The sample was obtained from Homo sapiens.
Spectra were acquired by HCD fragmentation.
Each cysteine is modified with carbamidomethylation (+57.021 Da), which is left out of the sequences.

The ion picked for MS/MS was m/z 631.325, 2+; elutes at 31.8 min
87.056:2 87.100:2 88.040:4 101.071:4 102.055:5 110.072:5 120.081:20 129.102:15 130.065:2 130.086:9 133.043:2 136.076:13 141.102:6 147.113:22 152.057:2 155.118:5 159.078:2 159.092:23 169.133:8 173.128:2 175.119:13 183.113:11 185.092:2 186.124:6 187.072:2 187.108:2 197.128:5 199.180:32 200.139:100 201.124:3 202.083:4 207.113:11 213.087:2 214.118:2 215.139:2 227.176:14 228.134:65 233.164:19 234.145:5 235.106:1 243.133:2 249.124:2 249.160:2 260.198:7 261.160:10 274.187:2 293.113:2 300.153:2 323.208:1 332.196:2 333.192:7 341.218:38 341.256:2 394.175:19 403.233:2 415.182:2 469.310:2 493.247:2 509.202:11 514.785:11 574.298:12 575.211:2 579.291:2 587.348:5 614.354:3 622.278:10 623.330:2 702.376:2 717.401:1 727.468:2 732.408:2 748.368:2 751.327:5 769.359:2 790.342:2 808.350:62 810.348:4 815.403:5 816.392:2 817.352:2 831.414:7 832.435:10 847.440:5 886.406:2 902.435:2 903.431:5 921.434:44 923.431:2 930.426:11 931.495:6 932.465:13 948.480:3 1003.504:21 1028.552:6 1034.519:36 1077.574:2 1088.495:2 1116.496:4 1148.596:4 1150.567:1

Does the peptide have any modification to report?
None to report.

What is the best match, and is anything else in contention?
- NILIGELDCSK - 99%

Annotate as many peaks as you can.
a(1) at 87.06 | imm. D at 88.04 | imm. E at 102.06 | y(1)-18 at 129.10 | y(1)-17 at 130.09 | imm. C(cam) at 133.04 | y(1) at 147.11 | int(GE) at 187.07 | int(IL-28) at 199.18 | a(2) at 200.14 | int(EL-28) at 215.14 | int(IL) at 227.18 | b(2) at 228.13 | y(2) at 234.15 | int(EL) at 243.13 | int(IGE) at 300.15 | b(3)-18 at 323.21 | b(3) at 341.22 | y(3) at 394.18 | int(GELD) at 415.18 | y(4) at 509.20 | y(6) at 751.33 | y(7)-18 at 790.34 | y(7) at 808.35 | y(8)-18 at 903.43 | y(8) at 921.43 | y(9) at 1034.52

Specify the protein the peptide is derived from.
Gametogenetin-binding protein 2 (GGNBP2, Q9H3C7), residues 228 to 238.

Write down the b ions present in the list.
b2 and b3.

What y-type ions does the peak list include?
y1, y2, y3, y4, y6, y7, y8 and y9.